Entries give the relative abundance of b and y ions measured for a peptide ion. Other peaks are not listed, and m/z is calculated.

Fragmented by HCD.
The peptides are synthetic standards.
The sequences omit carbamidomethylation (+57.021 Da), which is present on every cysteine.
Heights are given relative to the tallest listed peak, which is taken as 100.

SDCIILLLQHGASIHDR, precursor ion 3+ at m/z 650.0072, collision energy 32
```text
175.12:16 y1
203.07:16 b2
363.10:58 b3
427.20:9 y3
446.72:26 y8^2
476.18:11 b4
510.75:10 y9^2
540.29:3 y4
567.29:29 y10^2
589.27:8 b5
623.84:54 y11^2
627.32:11 y5
680.38:79 y12^2
698.36:10 y6
702.35:4 b6
736.92:100 y13^2
755.38:65 y7
793.46:36 y14^2
873.48:17 y15^2
892.44:57 y8
930.99:3 y16^2
1020.50:32 y9
1133.58:22 y10
1246.67:4 y11
```

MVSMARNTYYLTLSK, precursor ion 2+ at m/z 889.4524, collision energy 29
```text
147.11:31 y1
231.12:15 b2
234.14:100 y2
318.15:8 b3
347.23:41 y3
448.28:44 y4
527.74:12 b9^2
561.36:18 y5
609.28:24 b10^2
665.82:4 b11^2
676.33:4 b6
716.34:21 b12^2
724.42:9 y6
774.40:5 y13^2
790.37:3 b7
816.40:4 b14^2
891.42:14 b8
1054.48:46 b9
1217.54:49 b10
1330.63:32 b11
1431.68:31 b12
1544.76:27 b13
1631.79:13 b14
```

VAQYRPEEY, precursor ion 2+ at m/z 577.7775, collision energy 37
```text
171.11:39 b2
182.08:46 y1
299.17:13 b3
311.12:3 y2
440.17:1 y3
462.23:1 b4
537.22:30 y4
618.34:14 b5
693.32:43 y5
715.39:1 b6
844.43:15 b7
856.38:100 y6
973.47:11 b8
984.44:86 y7
1055.48:89 y8
```

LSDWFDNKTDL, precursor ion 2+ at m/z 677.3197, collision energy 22
```text
132.10:14 y1
201.12:32 b2
247.13:34 y2
316.15:28 b3
348.18:8 y3
476.27:8 y4
502.23:23 b4
503.74:3 b8^2
519.75:7 y8^2
554.26:5 b9^2
577.26:11 y9^2
590.31:17 y5
611.77:100 b10^2
620.78:11 y10^2
649.30:18 b5
705.34:56 y6
764.33:10 b6
852.41:86 y7
878.37:4 b7
1006.46:11 b8
1038.49:34 y8
1107.51:30 b9
1153.52:46 y9
1222.54:21 b10
1240.55:25 y10
```

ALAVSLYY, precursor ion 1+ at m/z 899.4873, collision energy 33
```text
185.13:38 b2
256.17:100 b3
345.14:41 y2
355.23:24 b4
442.27:31 b5
555.35:6 b6
```

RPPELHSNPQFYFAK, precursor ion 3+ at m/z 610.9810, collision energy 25
```text
147.11:20 y1
218.15:20 y2
365.70:40 b6^2
409.22:40 b7^2
450.73:60 y7^2
466.24:100 b8^2
480.26:40 b4
578.80:20 b10^2
593.34:20 b5
652.33:40 b11^2
676.34:40 y11^2
733.86:40 b12^2
807.40:40 b13^2
900.46:100 y7
931.47:20 b8
1014.50:20 y8
1101.54:40 y9
```

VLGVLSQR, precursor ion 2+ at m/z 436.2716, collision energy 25
```text
175.12:1 y1
213.16:23 b2
270.18:11 b3
369.25:3 b4
386.74:5 y7^2
390.21:9 y3
503.29:26 y4
602.36:5 y5
659.38:100 y6
772.47:11 y7
```

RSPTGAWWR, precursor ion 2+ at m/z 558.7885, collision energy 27
```text
175.12:100 y1
244.14:35 b2
361.20:8 y2
378.69:6 b7^2
437.22:18 y7^2
442.24:8 b4
471.73:12 b8^2
499.26:5 b5
547.28:6 y3
570.30:41 b6
618.31:6 y4
675.34:11 y5
756.38:78 b7
776.38:6 y6
873.44:61 y7
942.46:58 b8
960.47:74 y8
```